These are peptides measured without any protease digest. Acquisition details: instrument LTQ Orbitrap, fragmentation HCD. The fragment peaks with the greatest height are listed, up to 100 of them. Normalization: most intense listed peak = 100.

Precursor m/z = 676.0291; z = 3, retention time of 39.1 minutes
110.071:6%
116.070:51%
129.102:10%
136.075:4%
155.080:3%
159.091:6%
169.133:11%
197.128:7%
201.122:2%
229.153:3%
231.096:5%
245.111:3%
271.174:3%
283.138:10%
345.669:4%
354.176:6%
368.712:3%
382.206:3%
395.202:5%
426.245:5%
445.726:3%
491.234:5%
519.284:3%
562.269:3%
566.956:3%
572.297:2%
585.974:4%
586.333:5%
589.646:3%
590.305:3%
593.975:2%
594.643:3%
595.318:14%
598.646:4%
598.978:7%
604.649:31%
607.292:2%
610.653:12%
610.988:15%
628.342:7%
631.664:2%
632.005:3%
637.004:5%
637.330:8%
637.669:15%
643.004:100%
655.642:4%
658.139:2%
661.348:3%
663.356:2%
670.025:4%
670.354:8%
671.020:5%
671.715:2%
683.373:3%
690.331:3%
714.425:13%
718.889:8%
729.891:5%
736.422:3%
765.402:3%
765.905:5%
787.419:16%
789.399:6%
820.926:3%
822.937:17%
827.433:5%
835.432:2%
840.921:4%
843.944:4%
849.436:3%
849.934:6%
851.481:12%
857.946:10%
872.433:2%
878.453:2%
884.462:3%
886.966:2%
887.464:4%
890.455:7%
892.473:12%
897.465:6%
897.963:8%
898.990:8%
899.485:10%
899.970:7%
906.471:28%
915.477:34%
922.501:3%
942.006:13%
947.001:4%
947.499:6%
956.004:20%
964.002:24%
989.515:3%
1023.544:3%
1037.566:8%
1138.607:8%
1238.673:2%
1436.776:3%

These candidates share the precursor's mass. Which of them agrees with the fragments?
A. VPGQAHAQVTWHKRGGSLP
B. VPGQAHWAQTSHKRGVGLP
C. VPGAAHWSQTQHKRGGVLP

A, sequence VPGQAHAQVTWHKRGGSLP. The b and y ion matches total 25 for A, 13 for B and 8 for C.

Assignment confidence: 99%
Peak labels: 116.070 [y1]; 229.153 [y2]; 586.333 [y6]; 714.425 [y7]; 851.481 [y8]; 426.245 [y8^2]; 1037.566 [y9]; 519.284 [y9^2]; 1138.607 [y10]; 683.373 [y12^2]; 1436.776 [y13]; 718.889 [y13^2]; 787.419 [y14^2]; 822.937 [y15^2]; 886.966 [y16^2]; 915.477 [y17^2]; 610.653 [y17^3]; 964.002 [y18^2]; 643.004 [y18^3]; 197.128 [b2]; 382.206 [b4]; 590.305 [b6]; 789.399 [b8]; 395.202 [b8^2]; 989.515 [b10]; 827.433 [b15^2]; 956.004 [b18^2]; 878.453 [y16-NH3^2]; 906.471 [y17-H2O^2]; 572.297 [b6-H2O]; 890.455 [b17-H2O^2]; 947.001 [b18-H2O^2]; 947.499 [b18-NH3^2]; 169.133 [a2]; 670.025 [p-H2O^3]; 670.354 [p-NH3^3]; 155.080 [int PG]; 201.122 [int VT]; 283.138 [int PGQ]; 354.176 [int PGQA]; 491.234 [int PGQAH]; 562.269 [int PGQAHA]; 110.071 [imm. H]; 159.091 [imm. W]; 610.988 [y17^3+i]; 887.464 [y16^2+i]